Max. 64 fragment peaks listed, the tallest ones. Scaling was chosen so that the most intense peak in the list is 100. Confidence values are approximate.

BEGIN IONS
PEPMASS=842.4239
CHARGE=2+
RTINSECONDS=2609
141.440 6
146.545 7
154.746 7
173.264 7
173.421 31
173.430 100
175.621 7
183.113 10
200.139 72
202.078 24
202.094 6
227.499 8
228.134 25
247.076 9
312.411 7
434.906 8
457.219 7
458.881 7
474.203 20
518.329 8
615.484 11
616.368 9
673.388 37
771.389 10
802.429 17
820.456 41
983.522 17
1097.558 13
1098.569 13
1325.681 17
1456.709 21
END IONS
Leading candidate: NIMDINYFGPSTLAK (99%)
Chemical formula: C76H118N18O23S | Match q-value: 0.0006 | From protein: Dehydrogenase/reductase SDR family member 7C (dhrs7c, A0A1S3Q542) | Location: 145-159 | Stretches of unproven order: N1-I2, P10-K15
Peak identities:
m/z 200.139: a2
m/z 228.134: b2
m/z 247.076: int. MD
m/z 474.203: b4
m/z 616.368: y6
m/z 673.388: y7
m/z 820.456: y8
m/z 983.522: y9
m/z 1097.558: y10
m/z 1098.569: y10+i
m/z 1325.681: y12
m/z 1456.709: y13

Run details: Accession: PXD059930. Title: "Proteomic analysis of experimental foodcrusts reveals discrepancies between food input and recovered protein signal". The protein sample was treated with trypsin for digestion. Fragmentation by HCD; spectra measured on Orbitrap Fusion.